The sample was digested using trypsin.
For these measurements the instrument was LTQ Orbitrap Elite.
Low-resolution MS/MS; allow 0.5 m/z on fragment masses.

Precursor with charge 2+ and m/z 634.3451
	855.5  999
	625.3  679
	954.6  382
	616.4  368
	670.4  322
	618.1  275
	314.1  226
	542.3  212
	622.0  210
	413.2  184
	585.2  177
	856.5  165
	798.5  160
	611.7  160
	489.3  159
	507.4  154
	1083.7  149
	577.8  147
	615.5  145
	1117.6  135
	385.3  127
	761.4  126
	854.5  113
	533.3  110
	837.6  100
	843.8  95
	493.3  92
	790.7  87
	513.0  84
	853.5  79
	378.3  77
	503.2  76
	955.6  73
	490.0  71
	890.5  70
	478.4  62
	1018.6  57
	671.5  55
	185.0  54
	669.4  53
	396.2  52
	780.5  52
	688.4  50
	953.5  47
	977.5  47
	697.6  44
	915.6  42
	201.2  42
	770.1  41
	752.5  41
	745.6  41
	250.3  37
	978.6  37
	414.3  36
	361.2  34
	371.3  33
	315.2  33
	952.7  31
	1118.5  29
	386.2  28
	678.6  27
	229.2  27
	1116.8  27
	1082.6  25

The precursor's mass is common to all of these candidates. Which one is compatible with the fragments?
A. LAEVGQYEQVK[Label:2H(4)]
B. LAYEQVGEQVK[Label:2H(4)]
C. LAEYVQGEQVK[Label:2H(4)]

LAEVGQYEQVK[Label:2H(4)], option A.

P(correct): 0.99
Peak labels: {"y2": 250.3, "b3": 314.1, "y3": 378.3, "a4": 385.3, "b4": 413.2, "b4+i": 414.3, "y4-18": 489.3, "y4": 507.4, "y9-18^2": 533.3, "y9^2": 542.3, "y10^2": 577.8, "p-18^2": 625.3, "y5": 670.4, "y5+i": 671.5, "b7": 761.4, "y6-18": 780.5, "y6": 798.5, "y7-18": 837.6, "y7": 855.5, "y7+i": 856.5, "b8": 890.5, "y8": 954.6, "y8+i": 955.6, "b9": 1018.6, "y9": 1083.7, "b10": 1117.6, "b10+i": 1118.5}